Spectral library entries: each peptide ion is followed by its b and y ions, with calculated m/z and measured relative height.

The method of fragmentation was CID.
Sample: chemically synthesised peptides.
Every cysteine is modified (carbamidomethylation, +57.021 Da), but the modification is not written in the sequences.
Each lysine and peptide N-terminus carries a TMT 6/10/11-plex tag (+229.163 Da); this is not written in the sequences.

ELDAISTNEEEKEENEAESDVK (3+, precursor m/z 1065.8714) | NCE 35
359.213 9 b1
376.276 12 y1
472.297 7 b2
475.344 49 y2
587.324 59 b3
590.371 5 y3
658.361 18 b4
677.403 18 y4
771.445 23 b5
806.446 10 y5
858.477 8 b6
868.459 20 y11²⁺
877.483 17 y6
909.480 13 b12²⁺
932.981 15 y12²⁺
959.525 4 b7
974.002 20 b13²⁺
997.502 7 y13²⁺
1006.525 6 y7
1038.523 17 b14²⁺
1073.568 2 b8
1095.544 13 b15²⁺
1119.045 6 y15²⁺
1120.568 10 y8
1160.066 22 b16²⁺
1169.569 10 y16²⁺
1195.584 17 b17²⁺
1202.610 8 b9
1213.085 40 y17²⁺
1249.611 8 y9
1260.105 29 b18²⁺
1269.627 12 y18²⁺
1303.621 7 b19²⁺
1305.145 77 y19²⁺
1331.653 8 b10
1361.135 100 b20²⁺
1362.659 11 y20²⁺
1378.654 7 y10
1410.669 20 b21²⁺
1419.201 14 y21²⁺
1460.695 10 b11
1817.953 1 b12

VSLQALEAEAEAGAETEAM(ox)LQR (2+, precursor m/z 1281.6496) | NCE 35
416.262 12 y3
529.355 12 b3
657.413 50 b4
728.450 50 b5
841.534 62 b6
864.424 12 y7
970.577 100 b7
993.467 12 y8
1041.614 50 b8
1064.504 12 y9
1121.526 50 y10
1170.657 88 b9
1192.563 62 y11
1241.694 75 b10
1321.605 25 y12
1370.736 75 b11
1392.642 50 y13
1441.774 62 b12
1498.795 25 b13
1521.685 25 y14
1569.832 25 b14
1592.722 62 y15
1698.875 25 b15
1721.765 38 y16
1834.849 25 y17
1905.886 12 y18
1928.965 25 b17

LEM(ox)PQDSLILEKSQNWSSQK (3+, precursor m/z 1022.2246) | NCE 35
376.276 12 y1
472.297 25 b2
678.398 12 y4
775.938 25 y9²⁺
840.459 12 y10²⁺
864.478 12 y5
897.002 25 y11²⁺
936.531 12 b12²⁺
953.544 12 y12²⁺
959.471 25 b6
978.521 25 y6
1053.602 100 y14²⁺
1101.098 12 b15²⁺
1193.611 25 y8
1194.138 12 b16²⁺
1223.671 62 y17²⁺
1297.188 25 y18²⁺